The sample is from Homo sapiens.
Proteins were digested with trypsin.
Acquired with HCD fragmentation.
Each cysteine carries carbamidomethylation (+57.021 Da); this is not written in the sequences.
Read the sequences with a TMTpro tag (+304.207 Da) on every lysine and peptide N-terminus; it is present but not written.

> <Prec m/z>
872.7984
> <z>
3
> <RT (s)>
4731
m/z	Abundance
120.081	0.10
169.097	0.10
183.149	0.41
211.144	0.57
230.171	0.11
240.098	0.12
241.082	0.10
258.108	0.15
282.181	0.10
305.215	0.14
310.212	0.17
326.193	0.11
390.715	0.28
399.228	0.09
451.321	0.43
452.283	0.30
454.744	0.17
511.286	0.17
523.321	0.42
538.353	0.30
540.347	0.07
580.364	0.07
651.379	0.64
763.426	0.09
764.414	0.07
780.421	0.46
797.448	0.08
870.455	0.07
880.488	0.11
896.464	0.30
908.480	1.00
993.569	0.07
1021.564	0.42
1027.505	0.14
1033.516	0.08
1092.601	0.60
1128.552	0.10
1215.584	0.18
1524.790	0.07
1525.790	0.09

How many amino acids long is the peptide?
18 residues.

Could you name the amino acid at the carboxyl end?
Lysine (K)

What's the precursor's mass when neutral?
The neutral mass is 2615.373 Da, from (m/z − 1.00728) × 3.

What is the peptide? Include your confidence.
FAQEQIAPLVSTMDENSK (confidence 99%)

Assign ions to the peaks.
  120.081 Imm-F
  169.097 int(AP)
  183.149 int(PL-CO)
  211.144 int(PL)
  240.098 int(QE-H2O)
  258.108 int(QE)
  282.181 int(IAP)
  305.215 intact tag
  310.212 int(PLV)
  451.321 y1
  452.283 b1
  523.321 b2
  538.353 y2
  651.379 b3
  763.426 y4-H2O
  764.414 y4-NH3
  780.421 b4
  880.488 a5
  896.464 y5
  908.480 b5
  993.569 a6
  1021.564 b6
  1027.505 y6
  1092.601 b7
  1128.552 y7
  1215.584 y8
  1524.790 y11
  1525.790 y11 13C

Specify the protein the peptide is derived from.
Short/branched chain specific acyl-CoA dehydrogenase, mitochondrial (ACADSB, P45954), residues 71 to 88.

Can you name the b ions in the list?
b1, b2, b3, b4, b5, b6 and b7.